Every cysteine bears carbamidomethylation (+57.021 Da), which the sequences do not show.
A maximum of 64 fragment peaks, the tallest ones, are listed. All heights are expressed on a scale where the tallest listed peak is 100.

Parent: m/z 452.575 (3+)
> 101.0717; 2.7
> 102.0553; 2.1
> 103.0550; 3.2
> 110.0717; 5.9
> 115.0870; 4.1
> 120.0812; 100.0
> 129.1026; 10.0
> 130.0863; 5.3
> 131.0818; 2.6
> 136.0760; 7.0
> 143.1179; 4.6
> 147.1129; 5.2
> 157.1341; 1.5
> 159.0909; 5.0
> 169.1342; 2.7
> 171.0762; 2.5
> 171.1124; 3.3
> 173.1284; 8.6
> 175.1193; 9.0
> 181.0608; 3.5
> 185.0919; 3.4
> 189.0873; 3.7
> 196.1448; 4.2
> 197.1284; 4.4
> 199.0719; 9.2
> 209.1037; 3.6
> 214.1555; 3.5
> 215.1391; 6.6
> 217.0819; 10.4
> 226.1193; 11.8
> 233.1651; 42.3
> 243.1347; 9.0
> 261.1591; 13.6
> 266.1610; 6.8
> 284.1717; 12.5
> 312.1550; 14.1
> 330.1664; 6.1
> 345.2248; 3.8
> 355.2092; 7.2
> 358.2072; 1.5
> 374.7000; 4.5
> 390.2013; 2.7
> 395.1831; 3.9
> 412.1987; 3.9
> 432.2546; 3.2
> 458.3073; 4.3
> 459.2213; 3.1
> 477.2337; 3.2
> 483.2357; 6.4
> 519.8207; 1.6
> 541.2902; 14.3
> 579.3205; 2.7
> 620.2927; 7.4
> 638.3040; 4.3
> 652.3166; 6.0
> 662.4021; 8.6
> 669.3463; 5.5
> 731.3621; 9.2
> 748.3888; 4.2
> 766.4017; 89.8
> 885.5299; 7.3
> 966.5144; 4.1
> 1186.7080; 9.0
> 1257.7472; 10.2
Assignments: 147.11 y1 +K, 284.17 y2 +H, 355.21 y3 +A, 541.29 y4 +W, 669.35 y5 +Q, 766.40 y6 +P, 966.51 y8 +SI, 261.16 b2 +FL, 390.20 b3 +E, 477.23 b4 +S, 129.10 y1-H2O, 130.09 y1-NH3, 266.16 y2-H2O, 652.32 y5-NH3, 459.22 b4-H2O, 233.17 a2, 189.09 int ES-CO, 199.07 int ES-H2O, 209.10 int AH, 215.14 int LE-CO, 217.08 int ES, 226.12 int PQ, 243.13 int LE, 312.16 int LES-H2O, 330.17 int LES, 395.18 int WAH, 412.20 int PQW, 483.24 int PQWA, 620.29 int PQWAH, 101.07 imm Q, 102.06 imm E, 110.07 imm H, 120.08 imm F, 159.09 imm W
What it could be: {"FLESIPQWAHK": "almost certain, 99%"}
PTMs: none; Monoisotopic mass: 1354.7034 Da; Explained intensity: 76%; Cleavages seen: 9 of 10; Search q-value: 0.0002; Order not shown by the fragments: F1-L2

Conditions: Biological source: Verticillium dahliae JR2. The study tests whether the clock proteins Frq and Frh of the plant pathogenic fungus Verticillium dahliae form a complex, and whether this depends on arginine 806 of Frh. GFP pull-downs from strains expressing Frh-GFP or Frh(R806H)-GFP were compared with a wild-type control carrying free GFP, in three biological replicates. Experimental condition: strain: JR2; material: mycelium; medium: simulated xylem medium; time: 2 days; extract: GFP pull-down eluate. Peptides were generated by digestion with trypsin. Run on Q Exactive HF. Peaks come from MaxQuant's processed lists, in which most multiply charged fragments are given as 1+.